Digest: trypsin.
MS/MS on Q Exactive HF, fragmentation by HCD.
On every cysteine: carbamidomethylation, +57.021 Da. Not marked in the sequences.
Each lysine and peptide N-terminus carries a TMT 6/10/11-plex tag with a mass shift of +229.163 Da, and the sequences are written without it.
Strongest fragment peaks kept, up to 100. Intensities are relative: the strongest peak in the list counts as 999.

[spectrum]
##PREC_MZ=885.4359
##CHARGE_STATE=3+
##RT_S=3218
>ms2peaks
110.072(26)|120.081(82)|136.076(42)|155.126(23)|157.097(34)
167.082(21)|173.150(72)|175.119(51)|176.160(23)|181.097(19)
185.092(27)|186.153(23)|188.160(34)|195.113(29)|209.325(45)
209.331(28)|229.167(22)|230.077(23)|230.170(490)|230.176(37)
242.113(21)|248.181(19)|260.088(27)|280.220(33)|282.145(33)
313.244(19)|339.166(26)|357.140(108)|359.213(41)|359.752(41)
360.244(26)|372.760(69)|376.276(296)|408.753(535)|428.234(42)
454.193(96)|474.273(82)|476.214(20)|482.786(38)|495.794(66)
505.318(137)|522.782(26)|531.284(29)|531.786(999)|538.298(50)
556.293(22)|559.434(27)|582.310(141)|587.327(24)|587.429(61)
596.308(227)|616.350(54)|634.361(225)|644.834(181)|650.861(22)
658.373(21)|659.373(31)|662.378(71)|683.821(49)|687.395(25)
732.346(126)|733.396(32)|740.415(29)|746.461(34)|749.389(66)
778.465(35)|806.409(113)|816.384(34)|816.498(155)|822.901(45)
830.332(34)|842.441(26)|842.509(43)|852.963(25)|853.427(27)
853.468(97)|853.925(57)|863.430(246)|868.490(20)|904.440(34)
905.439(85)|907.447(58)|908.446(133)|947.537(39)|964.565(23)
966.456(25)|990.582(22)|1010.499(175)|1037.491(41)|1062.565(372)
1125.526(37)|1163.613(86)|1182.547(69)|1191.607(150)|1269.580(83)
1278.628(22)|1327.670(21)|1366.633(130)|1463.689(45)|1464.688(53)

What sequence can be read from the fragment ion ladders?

For the precursor at m/z 885.4359 in charge state 3+, the neutral mass is 2653.286 Da.

The y series is read from the C-terminus and starts from water plus a proton (19.018):
y1 376.276: +357.258 = K(+229.16)
y2 505.318: +129.042 = E
y3 634.361: +129.043 = E
y4 749.389: +115.028 = D
y5 806.409: +57.020 = G
y6 863.430: +57.021 = G
y7 1010.499: +147.069 = F
y8 1125.526: +115.027 = D
y9 1182.547: +57.021 = G
y10 1269.580: +87.033 = S
y11 1366.633: +97.053 = P
y12 1463.689: +97.056 = P
The whole peptide (MH+) lies 1190.60 above the last y ion, matching a gap (residues unknown)

The b ions, taken from the N-terminus, build up from a proton (1.007):
b1 587.429: +586.422 = K(+229.16) with the terminal +229.16
b3 816.498: +229.069 = a gap, perhaps D + N
b4 947.537: +131.039 = M
b5 1062.565: +115.028 = D
b6 1191.607: +129.042 = E

Putting the steps together: K[229.069]MDEPPSGDFGGDEEK. This is not a full sequence.

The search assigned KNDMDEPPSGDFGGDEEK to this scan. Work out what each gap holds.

229.069 Da is ND, whose residues add up to 229.070.
Total: 2653.279 Da calculated, 2653.286 Da from the precursor.

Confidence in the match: almost certain, 99%
Fragment matches: y1+ 376.276, y2+ 505.318, y3+ 634.361, y4+ 749.389, y5+ 806.409, y6+ 863.430, y7+ 1010.499, y8+ 1125.526, y9+ 1182.547, y10+ 1269.580, y11+ 1366.633, y11++ 683.821, y12+ 1463.689, y12++ 732.346, b1+ 587.429, b3+ 816.498, b3++ 408.753, b4+ 947.537, b4++ 474.273, b5+ 1062.565, b5++ 531.786, b6+ 1191.607, b6++ 596.308, b7++ 644.834, b11++ 822.901, y3-H2O+ 616.350, b5-H2O++ 522.782, a1+ 559.434, a6+ 1163.613, internal PS-CO 157.097, internal PS-H2O 167.082, internal PS 185.092, internal PP 195.113, internal ND 230.077, internal PSG 242.113, internal SGD 260.088, internal PPS 282.145, internal PPSG 339.166, internal PSGD 357.140, internal PPSGD 454.193, imm. F 120.081, cleaved tag 230.170, y12+ M+1 1464.688